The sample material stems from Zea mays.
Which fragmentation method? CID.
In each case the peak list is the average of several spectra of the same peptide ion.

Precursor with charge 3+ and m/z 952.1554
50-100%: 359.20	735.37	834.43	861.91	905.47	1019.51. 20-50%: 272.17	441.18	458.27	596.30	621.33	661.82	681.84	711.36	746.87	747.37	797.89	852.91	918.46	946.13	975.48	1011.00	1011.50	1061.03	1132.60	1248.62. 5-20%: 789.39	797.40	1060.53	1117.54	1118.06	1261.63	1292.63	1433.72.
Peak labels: 272.17 is y2 +PR; 359.20 is y3 +S; 458.27 is y4 +V; 621.33 is y5 +Y; 735.37 is y6 +N; 834.43 is y7 +V; 905.47 is y8 +A; 1019.51 is y9 +N; 1132.60 is y10 +I; 1261.63 is y11 +E; 681.84 is y12++ +T; 1433.72 is y13 +A; 441.18 is b4; 661.82 is b14++; 711.36 is b15++ +V; 746.87 is b16++ +A; 797.40 is b17++ +T; 861.91 is b18++ +E; 918.46 is b19++ +I; 975.48 is b20++ +N; 1011.00 is b21++ +A; 1060.53 is b22++ +V; 1117.54 is b23++ +N; 1248.62 is b25++ +YV; 596.30 is b12-NH3++; 852.91 is b18-H2O++; 946.13 is precursor-H2O+++; 747.37 is b16++ isotope; 797.89 is b17++ isotope; 1011.50 is b21++ isotope; 1061.03 is b22++ isotope; 1118.06 is b23++ isotope
What it could be:
1) MTHAPLGSLNSVGGVATEINAVNYVSPR, probability 0.99
Molecular formula: C123H200N36O40S
Calculated monoisotopic mass: 2853.4443 Da
Explained intensity: 98%
Cleavages seen: 14 of 27
Protein: Photosystem II CP43 reaction center protein (psbC, P48187)
Residues: 396-423
Taxon: Zea mays